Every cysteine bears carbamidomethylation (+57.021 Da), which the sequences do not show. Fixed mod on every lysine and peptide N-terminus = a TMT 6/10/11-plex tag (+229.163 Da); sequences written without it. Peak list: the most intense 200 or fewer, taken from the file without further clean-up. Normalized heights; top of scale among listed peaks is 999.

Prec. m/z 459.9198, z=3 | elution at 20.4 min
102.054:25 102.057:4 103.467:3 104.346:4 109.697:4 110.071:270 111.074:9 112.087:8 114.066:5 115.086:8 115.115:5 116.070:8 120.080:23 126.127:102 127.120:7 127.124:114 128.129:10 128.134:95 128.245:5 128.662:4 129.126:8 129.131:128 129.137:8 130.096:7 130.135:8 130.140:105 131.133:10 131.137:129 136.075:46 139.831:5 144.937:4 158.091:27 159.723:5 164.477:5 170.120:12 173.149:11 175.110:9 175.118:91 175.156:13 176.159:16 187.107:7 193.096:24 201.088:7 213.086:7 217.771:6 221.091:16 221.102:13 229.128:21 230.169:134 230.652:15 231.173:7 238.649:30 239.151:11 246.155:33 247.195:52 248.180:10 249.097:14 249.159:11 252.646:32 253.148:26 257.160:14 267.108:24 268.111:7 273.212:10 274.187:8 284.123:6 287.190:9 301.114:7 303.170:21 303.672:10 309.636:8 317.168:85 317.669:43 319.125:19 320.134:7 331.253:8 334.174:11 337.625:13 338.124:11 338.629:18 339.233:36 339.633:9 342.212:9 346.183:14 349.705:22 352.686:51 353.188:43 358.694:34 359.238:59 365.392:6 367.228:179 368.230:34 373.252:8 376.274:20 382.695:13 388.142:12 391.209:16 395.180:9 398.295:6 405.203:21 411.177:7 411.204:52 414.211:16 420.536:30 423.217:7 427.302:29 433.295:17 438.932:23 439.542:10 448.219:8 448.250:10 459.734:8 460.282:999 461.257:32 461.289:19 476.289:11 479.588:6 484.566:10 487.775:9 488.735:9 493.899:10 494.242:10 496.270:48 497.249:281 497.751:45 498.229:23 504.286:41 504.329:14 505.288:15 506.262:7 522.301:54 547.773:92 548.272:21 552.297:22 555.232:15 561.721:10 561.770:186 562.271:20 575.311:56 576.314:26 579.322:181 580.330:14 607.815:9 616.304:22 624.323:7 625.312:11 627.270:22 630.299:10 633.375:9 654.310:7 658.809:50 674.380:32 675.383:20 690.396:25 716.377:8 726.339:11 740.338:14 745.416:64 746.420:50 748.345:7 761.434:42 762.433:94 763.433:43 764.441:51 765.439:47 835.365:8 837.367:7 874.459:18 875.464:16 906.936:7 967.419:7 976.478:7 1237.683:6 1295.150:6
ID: HHEAVDSVVR (prob. 99%)
Theoretical neutral mass: 1376.7364 Da
Precursor mass error: +0.9 ppm
Explained intensity: 36%
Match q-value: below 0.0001
Interpreted peaks:
  102.054 imm. E
  110.071 imm. H
  111.074 imm. H M+1
  112.087 imm. R-NH3
  126.127 tag reporter
  127.120 tag reporter
  127.124 tag reporter
  128.129 tag reporter
  128.134 tag reporter
  129.126 tag reporter
  129.131 tag reporter
  129.137 tag reporter
  130.135 tag reporter
  130.140 tag reporter
  131.133 tag reporter
  131.137 tag reporter
  158.091 y1-NH3
  175.118 y1
  230.169 cleaved tag
  231.173 cleaved tag M+1
  252.646 b2^2+
  257.160 y2-NH3
  274.187 y2
  317.168 b3^2+
  317.669 b3^2+ M+1
  339.233 a1
  352.686 b4^2+
  353.188 b4^2+ M+1
  367.228 b1
  368.230 b1 M+1
  373.252 y3
  476.289 a2
  494.242 b7-H2O^2+
  504.286 b2
  505.288 b2 M+1
  506.262 y9^2+
  575.311 y5
  576.314 y5 M+1
  674.380 y6
  675.383 y6 M+1
  745.416 y7
  746.420 y7 M+1
  874.459 y8
  875.464 y8 M+1

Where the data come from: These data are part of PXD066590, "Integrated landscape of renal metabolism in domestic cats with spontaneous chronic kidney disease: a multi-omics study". The origin of the sample is Felis catus. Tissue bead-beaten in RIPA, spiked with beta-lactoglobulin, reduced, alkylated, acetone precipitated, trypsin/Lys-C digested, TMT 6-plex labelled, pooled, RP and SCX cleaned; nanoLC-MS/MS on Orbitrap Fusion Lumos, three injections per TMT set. Digestion was done with trypsin. The mass spectrometer used for acquisition was Orbitrap Fusion Lumos.